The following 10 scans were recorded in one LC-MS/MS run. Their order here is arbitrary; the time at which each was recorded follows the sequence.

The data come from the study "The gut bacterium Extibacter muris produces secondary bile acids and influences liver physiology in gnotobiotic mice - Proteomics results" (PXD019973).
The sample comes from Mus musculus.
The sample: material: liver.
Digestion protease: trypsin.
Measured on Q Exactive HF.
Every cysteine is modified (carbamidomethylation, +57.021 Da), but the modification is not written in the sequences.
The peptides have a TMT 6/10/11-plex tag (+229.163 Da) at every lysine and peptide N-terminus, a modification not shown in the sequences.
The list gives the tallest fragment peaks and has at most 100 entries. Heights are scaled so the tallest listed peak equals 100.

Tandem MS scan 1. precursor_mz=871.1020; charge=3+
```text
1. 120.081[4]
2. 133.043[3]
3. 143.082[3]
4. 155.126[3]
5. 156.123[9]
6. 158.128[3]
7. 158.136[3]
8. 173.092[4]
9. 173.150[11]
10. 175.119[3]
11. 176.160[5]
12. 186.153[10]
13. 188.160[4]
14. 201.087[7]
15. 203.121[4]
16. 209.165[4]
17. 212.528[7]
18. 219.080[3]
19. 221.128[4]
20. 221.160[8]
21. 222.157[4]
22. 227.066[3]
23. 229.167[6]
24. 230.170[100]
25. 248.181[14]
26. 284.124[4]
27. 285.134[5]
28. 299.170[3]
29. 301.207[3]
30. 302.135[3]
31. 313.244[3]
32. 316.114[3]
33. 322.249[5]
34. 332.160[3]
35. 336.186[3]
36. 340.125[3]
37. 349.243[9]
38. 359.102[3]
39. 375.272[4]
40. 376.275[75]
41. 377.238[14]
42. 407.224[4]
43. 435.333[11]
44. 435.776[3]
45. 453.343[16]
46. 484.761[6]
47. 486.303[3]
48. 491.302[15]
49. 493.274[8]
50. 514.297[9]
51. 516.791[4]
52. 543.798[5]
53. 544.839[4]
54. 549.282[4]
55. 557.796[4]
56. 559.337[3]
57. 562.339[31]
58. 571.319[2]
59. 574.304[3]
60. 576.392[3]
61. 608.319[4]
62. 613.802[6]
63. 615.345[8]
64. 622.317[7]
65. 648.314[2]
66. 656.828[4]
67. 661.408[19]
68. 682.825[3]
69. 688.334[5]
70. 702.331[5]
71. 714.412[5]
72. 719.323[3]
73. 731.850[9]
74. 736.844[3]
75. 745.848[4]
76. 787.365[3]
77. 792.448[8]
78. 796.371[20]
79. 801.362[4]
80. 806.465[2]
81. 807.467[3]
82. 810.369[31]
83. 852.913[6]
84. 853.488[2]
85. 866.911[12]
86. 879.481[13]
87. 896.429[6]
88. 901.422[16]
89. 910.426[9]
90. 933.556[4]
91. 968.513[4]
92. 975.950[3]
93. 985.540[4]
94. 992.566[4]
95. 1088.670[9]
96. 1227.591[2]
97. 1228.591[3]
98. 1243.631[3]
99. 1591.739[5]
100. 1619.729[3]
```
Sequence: FHTVRDEECSELSMVADK
P(correct): 99%
Peak identities:
- y1+, 376.28
- y2+, 491.30
- y3+, 562.34
- y4+, 661.41
- y5+, 792.45
- y6+, 879.48
- y7+, 992.57
- b1+, 377.24
- b2+, 514.30
- b3+, 615.35
- b4+, 714.41
- b6+, 985.54
- b6++, 493.27
- b7++, 557.80
- b8+, 1243.63
- b8++, 622.32
- b9++, 702.33
- b10++, 745.85
- b11+, 1619.73
- b11++, 810.37
- b12++, 866.91
- b13++, 910.43
- b14++, 975.95
- b3-H2O++, 299.17
- b5-NH3+, 853.49
- b6-NH3+, 968.51
- b6-NH3++, 484.76
- b7-NH3++, 549.28
- b8-NH3++, 613.80
- b10-H2O++, 736.84
- b11-H2O++, 801.36
- b13-H2O++, 901.42
- a1+, 349.24
- a2+, 486.30
- a11+, 1591.74
- int(SM), 219.08
- immonium F, 120.08
- immonium C(cam), 133.04
- cleaved tag, 230.17
Retention time: 64.0 min

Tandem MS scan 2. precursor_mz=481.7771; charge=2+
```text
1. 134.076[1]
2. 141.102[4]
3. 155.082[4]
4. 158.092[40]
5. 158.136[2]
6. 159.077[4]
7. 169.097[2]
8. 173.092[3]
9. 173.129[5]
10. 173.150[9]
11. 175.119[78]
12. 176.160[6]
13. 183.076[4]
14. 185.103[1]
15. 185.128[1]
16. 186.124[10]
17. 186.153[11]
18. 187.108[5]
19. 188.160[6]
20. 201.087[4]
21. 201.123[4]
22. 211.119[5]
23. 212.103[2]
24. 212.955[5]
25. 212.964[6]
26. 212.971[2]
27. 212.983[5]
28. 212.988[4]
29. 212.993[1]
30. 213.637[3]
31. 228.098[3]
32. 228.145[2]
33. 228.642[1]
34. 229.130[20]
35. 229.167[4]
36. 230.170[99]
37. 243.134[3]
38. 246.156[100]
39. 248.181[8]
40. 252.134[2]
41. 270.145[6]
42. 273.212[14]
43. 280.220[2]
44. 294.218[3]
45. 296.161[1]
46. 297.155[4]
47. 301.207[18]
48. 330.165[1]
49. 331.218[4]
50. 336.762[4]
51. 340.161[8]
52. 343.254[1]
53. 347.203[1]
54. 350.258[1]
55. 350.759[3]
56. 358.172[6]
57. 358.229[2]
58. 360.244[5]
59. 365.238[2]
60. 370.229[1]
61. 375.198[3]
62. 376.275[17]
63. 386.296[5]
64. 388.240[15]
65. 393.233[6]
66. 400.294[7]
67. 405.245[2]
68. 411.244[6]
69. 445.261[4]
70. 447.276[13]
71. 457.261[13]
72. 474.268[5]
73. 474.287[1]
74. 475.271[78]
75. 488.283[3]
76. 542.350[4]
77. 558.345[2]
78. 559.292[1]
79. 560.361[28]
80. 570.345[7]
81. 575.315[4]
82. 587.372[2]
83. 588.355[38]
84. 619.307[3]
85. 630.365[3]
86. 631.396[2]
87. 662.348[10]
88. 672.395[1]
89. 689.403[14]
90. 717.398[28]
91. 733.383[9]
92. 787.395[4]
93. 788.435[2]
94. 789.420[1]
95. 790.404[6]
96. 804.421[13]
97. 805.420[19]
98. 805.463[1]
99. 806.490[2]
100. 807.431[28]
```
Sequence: ASSIEAR
P(correct): 99%
Peak identities:
- y1+, 175.12
- y2+, 246.16
- y3+, 375.20
- y4+, 488.28
- y5+, 575.32
- y6+, 662.35
- b1+, 301.21
- b2+, 388.24
- b3+, 475.27
- b4+, 588.36
- b5+, 717.40
- b6+, 788.44
- y1-NH3+, 158.09
- y2-H2O+, 228.15
- y2-NH3+, 229.13
- y3-NH3+, 358.17
- b2-H2O+, 370.23
- b3-H2O+, 457.26
- b4-H2O+, 570.35
- a1+, 273.21
- a2+, 360.24
- a3+, 447.28
- a4+, 560.36
- a5+, 689.40
- int(EA-CO), 173.09
- int(SI-CO), 173.13
- int(EA-H2O), 183.08
- int(EA), 201.09
- int(SI), 201.12
- int(IE), 243.13
- int(SIE), 330.17
- cleaved tag, 230.17
Retention time: 26.5 min

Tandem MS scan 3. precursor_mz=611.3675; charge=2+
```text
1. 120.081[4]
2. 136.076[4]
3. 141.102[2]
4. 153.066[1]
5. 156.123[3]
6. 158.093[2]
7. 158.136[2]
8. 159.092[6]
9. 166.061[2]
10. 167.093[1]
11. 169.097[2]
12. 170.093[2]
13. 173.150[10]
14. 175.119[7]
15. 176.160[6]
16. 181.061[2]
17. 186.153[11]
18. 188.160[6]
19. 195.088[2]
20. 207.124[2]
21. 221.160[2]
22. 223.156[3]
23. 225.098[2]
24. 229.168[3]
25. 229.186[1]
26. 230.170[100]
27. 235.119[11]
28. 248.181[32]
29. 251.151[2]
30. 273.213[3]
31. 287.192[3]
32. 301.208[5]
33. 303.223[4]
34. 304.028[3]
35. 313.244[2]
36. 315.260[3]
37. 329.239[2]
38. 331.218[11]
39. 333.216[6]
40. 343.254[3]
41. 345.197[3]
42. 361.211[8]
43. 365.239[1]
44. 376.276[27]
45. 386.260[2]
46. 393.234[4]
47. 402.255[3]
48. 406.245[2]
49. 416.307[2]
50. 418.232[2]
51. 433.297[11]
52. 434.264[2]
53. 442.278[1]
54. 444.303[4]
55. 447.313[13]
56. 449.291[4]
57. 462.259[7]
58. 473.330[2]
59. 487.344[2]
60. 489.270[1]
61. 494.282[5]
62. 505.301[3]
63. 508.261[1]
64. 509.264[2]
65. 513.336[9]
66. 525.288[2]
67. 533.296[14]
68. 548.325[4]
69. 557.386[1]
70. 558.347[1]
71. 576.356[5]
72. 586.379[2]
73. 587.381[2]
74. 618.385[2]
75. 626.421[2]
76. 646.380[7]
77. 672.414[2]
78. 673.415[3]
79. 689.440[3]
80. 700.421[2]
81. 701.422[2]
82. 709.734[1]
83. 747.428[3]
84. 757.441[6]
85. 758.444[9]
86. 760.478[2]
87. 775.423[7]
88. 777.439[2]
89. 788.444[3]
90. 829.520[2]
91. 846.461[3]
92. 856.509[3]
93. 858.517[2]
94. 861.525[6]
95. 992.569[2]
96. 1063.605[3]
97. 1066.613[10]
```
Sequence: MTALEAK
P(correct): 99%
Peak identities:
- y1+, 376.28
- y2+, 447.31
- y3+, 576.36
- y4+, 689.44
- y5+, 760.48
- y6+, 861.53
- b1+, 361.21
- b2+, 462.26
- b3+, 533.30
- b4+, 646.38
- b5+, 775.42
- b6+, 846.46
- y3-H2O+, 558.35
- y4-NH3+, 672.41
- a1+, 333.22
- a2+, 434.26
- a3+, 505.30
- a4+, 618.39
- a5+, 747.43
- cleaved tag, 230.17
Retention time: 55.2 min

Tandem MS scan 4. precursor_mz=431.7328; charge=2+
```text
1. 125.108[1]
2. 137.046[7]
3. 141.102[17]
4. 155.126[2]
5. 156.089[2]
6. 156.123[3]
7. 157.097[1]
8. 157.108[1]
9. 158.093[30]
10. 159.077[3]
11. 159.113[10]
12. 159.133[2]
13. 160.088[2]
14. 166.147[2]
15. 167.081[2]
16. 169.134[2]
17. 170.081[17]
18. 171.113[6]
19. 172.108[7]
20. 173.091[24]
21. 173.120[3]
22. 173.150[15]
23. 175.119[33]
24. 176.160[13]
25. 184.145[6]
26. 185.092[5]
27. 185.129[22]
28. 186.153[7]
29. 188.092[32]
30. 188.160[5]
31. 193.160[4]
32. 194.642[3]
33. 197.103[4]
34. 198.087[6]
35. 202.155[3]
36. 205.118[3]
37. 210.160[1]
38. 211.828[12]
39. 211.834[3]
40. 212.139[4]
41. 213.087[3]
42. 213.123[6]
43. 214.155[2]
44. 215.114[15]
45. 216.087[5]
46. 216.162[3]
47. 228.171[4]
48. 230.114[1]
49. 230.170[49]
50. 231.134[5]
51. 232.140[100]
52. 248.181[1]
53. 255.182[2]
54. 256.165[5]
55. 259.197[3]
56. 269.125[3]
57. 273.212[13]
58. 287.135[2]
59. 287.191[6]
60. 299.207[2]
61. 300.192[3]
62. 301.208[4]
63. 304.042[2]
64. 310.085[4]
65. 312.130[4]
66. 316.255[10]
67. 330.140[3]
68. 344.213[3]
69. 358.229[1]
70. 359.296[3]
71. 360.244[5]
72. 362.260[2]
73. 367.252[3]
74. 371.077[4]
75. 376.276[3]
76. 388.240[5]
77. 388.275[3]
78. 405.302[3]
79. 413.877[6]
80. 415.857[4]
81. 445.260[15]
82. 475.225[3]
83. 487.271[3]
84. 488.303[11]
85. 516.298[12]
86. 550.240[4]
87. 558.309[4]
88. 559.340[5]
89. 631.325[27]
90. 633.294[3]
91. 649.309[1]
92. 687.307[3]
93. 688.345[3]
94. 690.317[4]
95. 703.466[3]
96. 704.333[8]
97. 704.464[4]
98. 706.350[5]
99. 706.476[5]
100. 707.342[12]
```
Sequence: GTGADGR
P(correct): 95%
Peak identities:
- y1+, 175.12
- y2+, 232.14
- y5+, 475.23
- b1+, 287.19
- b2+, 388.24
- b3+, 445.26
- b4+, 516.30
- b5+, 631.33
- b6+, 688.35
- y1-H2O+, 157.11
- y1-NH3+, 158.09
- y2-NH3+, 215.11
- y3-NH3+, 330.14
- a1+, 259.20
- a2+, 360.24
- a4+, 488.30
- int(TGA), 230.11
- cleaved tag, 230.17
Retention time: 11.6 min

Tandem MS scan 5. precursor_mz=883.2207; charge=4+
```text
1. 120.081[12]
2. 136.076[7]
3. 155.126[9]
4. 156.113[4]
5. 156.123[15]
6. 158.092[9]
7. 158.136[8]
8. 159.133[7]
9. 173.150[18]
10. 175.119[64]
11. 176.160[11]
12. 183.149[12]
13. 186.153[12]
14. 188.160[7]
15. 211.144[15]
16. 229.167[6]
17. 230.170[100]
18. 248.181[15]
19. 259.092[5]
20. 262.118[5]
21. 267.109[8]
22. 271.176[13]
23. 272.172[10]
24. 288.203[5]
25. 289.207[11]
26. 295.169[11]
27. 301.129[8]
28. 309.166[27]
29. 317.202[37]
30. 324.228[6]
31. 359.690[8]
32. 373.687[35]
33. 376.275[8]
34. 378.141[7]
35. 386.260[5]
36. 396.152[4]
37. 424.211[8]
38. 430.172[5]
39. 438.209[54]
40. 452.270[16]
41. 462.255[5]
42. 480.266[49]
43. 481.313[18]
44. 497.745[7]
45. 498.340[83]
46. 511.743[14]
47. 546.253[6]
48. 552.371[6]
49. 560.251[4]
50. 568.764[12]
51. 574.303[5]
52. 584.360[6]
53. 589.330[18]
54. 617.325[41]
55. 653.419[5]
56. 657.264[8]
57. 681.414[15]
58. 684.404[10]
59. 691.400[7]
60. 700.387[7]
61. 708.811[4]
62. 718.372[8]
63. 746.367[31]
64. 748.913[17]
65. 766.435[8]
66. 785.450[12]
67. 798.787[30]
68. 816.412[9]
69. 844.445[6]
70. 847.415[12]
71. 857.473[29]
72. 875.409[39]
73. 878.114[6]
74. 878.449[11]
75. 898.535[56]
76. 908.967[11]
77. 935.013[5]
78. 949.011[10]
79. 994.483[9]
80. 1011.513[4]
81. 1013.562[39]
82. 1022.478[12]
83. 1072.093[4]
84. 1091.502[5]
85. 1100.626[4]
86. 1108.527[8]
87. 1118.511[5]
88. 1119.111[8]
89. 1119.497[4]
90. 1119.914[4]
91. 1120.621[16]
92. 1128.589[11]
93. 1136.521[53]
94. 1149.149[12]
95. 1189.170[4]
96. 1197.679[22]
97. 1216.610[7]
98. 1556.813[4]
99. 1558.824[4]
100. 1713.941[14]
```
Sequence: SYHEEFNPPKEPMKDDITGEPLIR
P(correct): 99%
Peak identities:
- y1+, 175.12
- y2+, 288.20
- y4+, 498.34
- y6+, 684.40
- y7+, 785.45
- y8+, 898.54
- y9+, 1013.56
- y10+, 1128.59
- y13+, 1713.94
- y13++, 857.47
- y15++, 1100.63
- y16++, 1149.15
- y16+++, 766.44
- y17++, 1197.68
- y17+++, 798.79
- b1+, 317.20
- b2+, 480.27
- b3+, 617.33
- b3++, 309.17
- b4+, 746.37
- b4++, 373.69
- b5+, 875.41
- b5++, 438.21
- b6+, 1022.48
- b6++, 511.74
- b7+, 1136.52
- b7++, 568.76
- b10++, 844.45
- b11++, 908.97
- b16+++, 878.11
- b20+++, 1011.51
- y1-NH3+, 158.09
- y2-NH3+, 271.18
- y4-NH3+, 481.31
- y17-NH3++, 1189.17
- b2-H2O+, 462.26
- b7-H2O+, 1118.51
- b7-NH3+, 1119.50
- b7-NH3++, 560.25
- a1+, 289.21
- a2+, 452.27
- a3+, 589.33
- a4+, 718.37
- a5+, 847.42
- a6+, 994.48
- a7+, 1108.53
- int(PL-CO), 183.15
- int(PL), 211.14
- int(EE), 259.09
- int(FN), 262.12
- int(HE), 267.11
- int(YH), 301.13
- int(PLI), 324.23
- int(HEE-H2O), 378.14
- int(HEE), 396.15
- int(YHE), 430.17
- int(PPK), 552.37
- int(PKE), 584.36
- int(PPKE), 681.41
- int(PMKDD), 816.41
- immonium F, 120.08
- immonium Y, 136.08
- cleaved tag, 230.17
- b16+++ iso1, 878.45
Retention time: 67.9 min

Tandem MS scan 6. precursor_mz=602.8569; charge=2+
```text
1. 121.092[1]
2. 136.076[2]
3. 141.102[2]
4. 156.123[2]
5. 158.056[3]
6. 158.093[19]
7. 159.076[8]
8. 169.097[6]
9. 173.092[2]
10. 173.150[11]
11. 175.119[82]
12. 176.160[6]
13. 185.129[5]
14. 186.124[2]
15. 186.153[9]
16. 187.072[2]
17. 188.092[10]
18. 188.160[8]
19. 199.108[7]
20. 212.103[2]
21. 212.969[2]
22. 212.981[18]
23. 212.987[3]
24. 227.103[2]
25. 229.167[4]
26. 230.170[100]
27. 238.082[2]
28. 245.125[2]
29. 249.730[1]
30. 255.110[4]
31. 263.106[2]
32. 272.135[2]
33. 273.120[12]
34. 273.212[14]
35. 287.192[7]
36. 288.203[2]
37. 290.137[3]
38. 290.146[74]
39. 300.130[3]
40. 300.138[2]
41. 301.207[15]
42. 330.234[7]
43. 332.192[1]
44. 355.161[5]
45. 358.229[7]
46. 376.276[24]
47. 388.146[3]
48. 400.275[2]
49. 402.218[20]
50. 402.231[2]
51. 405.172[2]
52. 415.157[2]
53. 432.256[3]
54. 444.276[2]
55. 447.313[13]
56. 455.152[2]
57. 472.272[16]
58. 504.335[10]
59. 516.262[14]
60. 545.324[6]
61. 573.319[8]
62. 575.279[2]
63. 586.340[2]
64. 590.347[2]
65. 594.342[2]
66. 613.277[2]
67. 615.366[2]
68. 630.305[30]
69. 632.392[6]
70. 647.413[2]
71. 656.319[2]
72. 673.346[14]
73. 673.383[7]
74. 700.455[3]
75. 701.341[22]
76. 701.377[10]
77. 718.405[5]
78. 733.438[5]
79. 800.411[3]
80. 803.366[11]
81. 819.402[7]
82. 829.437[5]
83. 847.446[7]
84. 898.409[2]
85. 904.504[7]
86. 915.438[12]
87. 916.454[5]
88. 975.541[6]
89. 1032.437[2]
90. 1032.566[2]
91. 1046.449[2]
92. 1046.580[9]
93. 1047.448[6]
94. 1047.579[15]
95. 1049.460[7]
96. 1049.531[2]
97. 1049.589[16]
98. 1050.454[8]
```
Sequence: AGNTQQK
P(correct): 99%
Peak identities:
- y1+, 376.28
- y2+, 504.34
- y3+, 632.39
- y4+, 733.44
- y6+, 904.50
- b1+, 301.21
- b2+, 358.23
- b3+, 472.27
- b4+, 573.32
- b5+, 701.38
- b6+, 829.44
- y3-NH3+, 615.37
- a1+, 273.21
- a2+, 330.23
- a3+, 444.28
- a4+, 545.32
- a5+, 673.38
- precursor-NH3++, 594.34
- cleaved tag, 230.17
Retention time: 19.8 min

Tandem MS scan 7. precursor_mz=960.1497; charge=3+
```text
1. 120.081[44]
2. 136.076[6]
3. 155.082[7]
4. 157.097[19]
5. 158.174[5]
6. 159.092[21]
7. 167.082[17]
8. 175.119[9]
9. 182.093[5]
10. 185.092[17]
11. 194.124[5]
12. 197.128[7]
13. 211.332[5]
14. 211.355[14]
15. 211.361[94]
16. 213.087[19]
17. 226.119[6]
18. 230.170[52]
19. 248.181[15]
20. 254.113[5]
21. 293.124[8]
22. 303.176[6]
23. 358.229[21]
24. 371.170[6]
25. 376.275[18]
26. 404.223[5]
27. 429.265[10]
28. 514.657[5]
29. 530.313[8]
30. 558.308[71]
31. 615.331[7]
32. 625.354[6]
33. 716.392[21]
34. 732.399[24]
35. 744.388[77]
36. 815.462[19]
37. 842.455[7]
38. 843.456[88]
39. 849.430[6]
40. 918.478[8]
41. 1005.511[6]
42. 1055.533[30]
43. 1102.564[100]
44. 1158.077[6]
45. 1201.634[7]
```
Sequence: QAEWVPDFGPSSFVPSWGATVTGAR
P(correct): 99%
Peak identities:
- y1+, 175.12
- y3+, 303.18
- y4+, 404.22
- y8+, 732.40
- y9+, 918.48
- y10+, 1005.51
- y11+, 1102.56
- y12+, 1201.63
- b1+, 358.23
- b2+, 429.27
- b3+, 558.31
- b4+, 744.39
- b5+, 843.46
- b7+, 1055.53
- a3+, 530.31
- a4+, 716.39
- a5+, 815.46
- int(GP), 155.08
- int(PS-CO), 157.10
- int(PS-H2O), 167.08
- int(PS), 185.09
- int(VP), 197.13
- int(PD), 213.09
- int(PSW), 371.17
- immonium F, 120.08
- immonium W, 159.09
- cleaved tag, 230.17
Retention time: 108.5 min

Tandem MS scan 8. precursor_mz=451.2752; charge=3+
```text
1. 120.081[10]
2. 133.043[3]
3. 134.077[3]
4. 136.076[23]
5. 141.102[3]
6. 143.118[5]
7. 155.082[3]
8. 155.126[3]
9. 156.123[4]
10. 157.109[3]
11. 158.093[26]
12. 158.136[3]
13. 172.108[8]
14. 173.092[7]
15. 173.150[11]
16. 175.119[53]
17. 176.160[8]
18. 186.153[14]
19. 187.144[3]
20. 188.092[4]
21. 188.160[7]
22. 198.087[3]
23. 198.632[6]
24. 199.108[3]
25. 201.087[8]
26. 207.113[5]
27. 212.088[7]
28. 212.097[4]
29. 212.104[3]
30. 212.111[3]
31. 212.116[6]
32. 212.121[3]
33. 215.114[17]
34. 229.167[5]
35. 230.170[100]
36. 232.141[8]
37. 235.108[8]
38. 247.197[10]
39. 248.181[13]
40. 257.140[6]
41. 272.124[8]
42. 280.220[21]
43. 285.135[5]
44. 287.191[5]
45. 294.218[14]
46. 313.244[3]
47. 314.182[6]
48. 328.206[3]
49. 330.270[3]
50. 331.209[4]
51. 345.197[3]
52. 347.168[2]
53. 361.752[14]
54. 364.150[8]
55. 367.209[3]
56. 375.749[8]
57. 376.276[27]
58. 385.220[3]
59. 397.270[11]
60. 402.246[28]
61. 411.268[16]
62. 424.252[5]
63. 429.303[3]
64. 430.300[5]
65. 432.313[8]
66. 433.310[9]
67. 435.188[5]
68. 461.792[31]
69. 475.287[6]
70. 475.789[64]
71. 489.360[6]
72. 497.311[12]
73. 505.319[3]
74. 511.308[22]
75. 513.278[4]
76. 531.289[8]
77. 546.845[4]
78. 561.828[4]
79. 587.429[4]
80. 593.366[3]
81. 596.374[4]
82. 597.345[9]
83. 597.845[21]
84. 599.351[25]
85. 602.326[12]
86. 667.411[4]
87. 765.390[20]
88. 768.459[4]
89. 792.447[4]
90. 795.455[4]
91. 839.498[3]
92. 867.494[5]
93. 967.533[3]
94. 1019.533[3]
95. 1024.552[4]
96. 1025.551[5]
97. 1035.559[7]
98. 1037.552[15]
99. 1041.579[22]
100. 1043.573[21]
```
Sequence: KYAEAVGR
P(correct): 99%
Peak identities:
- y1+, 175.12
- y2+, 232.14
- y3+, 331.21
- y4+, 402.25
- y5+, 531.29
- y6+, 602.33
- y7+, 765.39
- b1+, 587.43
- b1++, 294.22
- b2++, 375.75
- b3++, 411.27
- b4++, 475.79
- b5++, 511.31
- y1-H2O+, 157.11
- y1-NH3+, 158.09
- y2-NH3+, 215.11
- y3-NH3+, 314.18
- y4-NH3+, 385.22
- y5-H2O+, 513.28
- y5-H2O++, 257.14
- int(AEA), 272.12
- int(YAE), 364.15
- int(YAEA), 435.19
- immonium Y, 136.08
- cleaved tag, 230.17
Retention time: 33.8 min

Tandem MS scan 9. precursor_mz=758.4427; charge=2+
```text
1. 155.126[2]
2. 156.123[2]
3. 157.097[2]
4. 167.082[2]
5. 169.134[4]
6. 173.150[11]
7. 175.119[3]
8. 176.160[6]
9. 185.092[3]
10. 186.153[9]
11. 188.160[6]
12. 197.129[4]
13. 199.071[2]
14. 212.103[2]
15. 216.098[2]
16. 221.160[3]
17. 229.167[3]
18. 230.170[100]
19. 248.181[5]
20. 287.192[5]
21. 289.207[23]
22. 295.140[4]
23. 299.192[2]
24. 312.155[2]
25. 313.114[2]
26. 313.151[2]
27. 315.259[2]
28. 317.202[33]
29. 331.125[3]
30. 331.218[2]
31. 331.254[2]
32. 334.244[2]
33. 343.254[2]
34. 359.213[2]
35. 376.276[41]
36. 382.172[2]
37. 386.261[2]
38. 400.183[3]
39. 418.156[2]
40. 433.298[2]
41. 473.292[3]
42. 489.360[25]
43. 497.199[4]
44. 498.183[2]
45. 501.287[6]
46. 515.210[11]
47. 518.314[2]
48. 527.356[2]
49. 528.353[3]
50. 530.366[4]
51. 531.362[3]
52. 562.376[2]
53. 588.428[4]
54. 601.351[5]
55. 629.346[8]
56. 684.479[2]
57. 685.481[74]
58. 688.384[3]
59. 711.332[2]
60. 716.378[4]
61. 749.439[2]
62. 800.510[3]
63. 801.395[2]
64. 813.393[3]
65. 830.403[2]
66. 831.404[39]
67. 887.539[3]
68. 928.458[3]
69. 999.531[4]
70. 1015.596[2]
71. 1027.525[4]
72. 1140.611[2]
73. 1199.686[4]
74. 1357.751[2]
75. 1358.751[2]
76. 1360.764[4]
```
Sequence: SPSQSDPVLK
P(correct): 99%
Peak identities:
- y1+, 376.28
- y2+, 489.36
- y3+, 588.43
- y4+, 685.48
- y5+, 800.51
- y6+, 887.54
- y7+, 1015.60
- y9+, 1199.69
- b1+, 317.20
- b3+, 501.29
- b4+, 629.35
- b5+, 716.38
- b6+, 831.40
- b7+, 928.46
- b8+, 1027.53
- b9+, 1140.61
- b6-H2O+, 813.39
- a1+, 289.21
- a2+, 386.26
- a3+, 473.29
- a4+, 601.35
- a5+, 688.38
- a8+, 999.53
- precursor-H2O++, 749.44
- int(PS-CO), 157.10
- int(PS-H2O), 167.08
- int(PV-CO), 169.13
- int(PS), 185.09
- int(PV), 197.13
- int(SQ), 216.10
- int(PSQ-H2O), 295.14
- int(DPV), 312.16
- int(QSD-H2O), 313.11
- int(PSQ), 313.15
- int(QSD), 331.13
- int(PSQS), 400.18
- int(SQSD), 418.16
- int(PSQSD), 515.21
- cleaved tag, 230.17
Retention time: 47.6 min

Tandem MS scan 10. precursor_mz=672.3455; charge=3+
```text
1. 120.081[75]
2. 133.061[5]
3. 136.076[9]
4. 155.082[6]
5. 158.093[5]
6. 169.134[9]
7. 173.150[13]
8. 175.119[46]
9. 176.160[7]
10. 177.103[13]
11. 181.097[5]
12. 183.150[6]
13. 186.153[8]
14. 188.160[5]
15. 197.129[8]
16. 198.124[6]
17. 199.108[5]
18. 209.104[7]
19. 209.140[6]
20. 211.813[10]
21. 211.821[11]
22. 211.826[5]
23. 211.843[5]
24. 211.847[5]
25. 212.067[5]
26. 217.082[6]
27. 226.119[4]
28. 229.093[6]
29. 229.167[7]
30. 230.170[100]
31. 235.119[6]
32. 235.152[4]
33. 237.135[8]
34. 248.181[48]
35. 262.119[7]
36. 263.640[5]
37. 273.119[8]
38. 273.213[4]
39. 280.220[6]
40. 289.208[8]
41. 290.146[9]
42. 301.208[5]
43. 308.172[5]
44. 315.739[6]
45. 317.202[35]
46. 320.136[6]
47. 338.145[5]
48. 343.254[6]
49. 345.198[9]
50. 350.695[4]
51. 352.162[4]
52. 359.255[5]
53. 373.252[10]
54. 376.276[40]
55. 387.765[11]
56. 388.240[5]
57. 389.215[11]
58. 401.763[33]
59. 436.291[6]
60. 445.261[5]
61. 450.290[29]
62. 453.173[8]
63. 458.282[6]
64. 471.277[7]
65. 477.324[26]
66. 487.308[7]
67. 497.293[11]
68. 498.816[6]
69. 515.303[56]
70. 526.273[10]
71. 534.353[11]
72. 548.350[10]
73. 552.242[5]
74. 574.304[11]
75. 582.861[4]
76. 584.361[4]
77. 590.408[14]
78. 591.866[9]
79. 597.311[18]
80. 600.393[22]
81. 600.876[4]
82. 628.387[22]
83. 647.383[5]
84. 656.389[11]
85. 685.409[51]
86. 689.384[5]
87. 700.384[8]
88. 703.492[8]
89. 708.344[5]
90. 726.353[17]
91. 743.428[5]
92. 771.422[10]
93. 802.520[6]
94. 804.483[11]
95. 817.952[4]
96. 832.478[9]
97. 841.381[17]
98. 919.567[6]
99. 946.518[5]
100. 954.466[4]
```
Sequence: SPTIGFNNLDEAHVDR at M+1
P(correct): 90%
Peak identities:
- y1+, 175.12
- y2+, 290.15
- y3+, 389.22
- y4+, 526.27
- y4++, 263.64
- y5+, 597.31
- y6+, 726.35
- y7+, 841.38
- y8+, 954.47
- b1+, 317.20
- b3+, 515.30
- b4+, 628.39
- b5+, 685.41
- b6+, 832.48
- b7+, 946.52
- y1-NH3+, 158.09
- y2-NH3+, 273.12
- y6-H2O+, 708.34
- b3-H2O+, 497.29
- a1+, 289.21
- a3+, 487.31
- a4+, 600.39
- a6+, 804.48
- int(AHV), 308.17
- int(EAH-H2O), 320.14
- int(EAH), 338.15
- int(HVD), 352.16
- int(DEAH), 453.17
- immonium F, 120.08
- cleaved tag, 230.17
Retention time: 61.8 min